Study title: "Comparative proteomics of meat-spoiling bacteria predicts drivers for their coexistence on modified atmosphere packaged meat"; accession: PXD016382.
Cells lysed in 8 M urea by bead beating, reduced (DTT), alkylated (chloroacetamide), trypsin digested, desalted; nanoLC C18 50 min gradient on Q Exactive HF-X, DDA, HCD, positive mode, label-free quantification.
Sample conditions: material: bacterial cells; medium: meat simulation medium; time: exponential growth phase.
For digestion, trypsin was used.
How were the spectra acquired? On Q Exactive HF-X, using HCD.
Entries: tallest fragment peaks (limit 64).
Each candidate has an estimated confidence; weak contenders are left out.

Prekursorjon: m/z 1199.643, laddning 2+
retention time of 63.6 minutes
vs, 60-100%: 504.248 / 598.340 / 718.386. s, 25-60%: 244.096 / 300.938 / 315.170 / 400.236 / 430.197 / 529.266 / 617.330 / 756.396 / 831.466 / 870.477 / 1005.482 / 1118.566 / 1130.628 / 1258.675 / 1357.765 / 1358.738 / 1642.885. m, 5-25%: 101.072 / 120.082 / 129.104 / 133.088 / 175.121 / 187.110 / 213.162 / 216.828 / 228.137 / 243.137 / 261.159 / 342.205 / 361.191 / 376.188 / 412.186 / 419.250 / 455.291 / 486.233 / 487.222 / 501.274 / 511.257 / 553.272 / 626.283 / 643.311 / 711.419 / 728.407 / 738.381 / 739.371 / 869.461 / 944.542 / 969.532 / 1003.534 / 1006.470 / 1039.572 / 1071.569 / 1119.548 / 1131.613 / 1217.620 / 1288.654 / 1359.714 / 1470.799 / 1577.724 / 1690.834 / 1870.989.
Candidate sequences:
1. SVQDVNIGDIVQGEILTIQDNK (confident)
Mods: none
Chemical formula: C102H172N28O38
Monoisotopic mass: 2397.2387 Da
Matched intensity: 55%
Source protein: 30S ribosomal protein S1 (rpsA, A0AAW9K3U8)
Protein positions: 17-38
Protein's organism: Carnobacterium maltaromaticum
Observed mass: 2397.271 Da
Specificity: one end was not made by the enzyme
Ions assigned:
* 101.072 = immonium Q
* 129.104 = y1-H2O
* 187.110 = b2
* 213.162 = int(IV)
* 228.137 = int(VQ)
* 243.137 = int(EI)
* 244.096 = int(QD)
* 261.159 = y2
* 315.170 = b3
* 376.188 = y3
* 412.186 = b4-H2O
* 430.197 = b4
* 486.233 = y4-H2O
* 487.222 = y4-NH3
* 501.274 = a5
* 504.248 = y4
* 511.257 = b5-H2O
* 529.266 = b5
* 617.330 = y5
* 626.283 = b6-NH3
* 643.311 = b6
* 718.386 = y6
* 738.381 = b7-H2O
* 739.371 = b7-NH3
* 756.396 = b7
* 831.466 = y7
* 944.542 = y8
* 1130.628 = y10
* 1258.675 = y11
* 1357.765 = y12
* 1642.885 = y15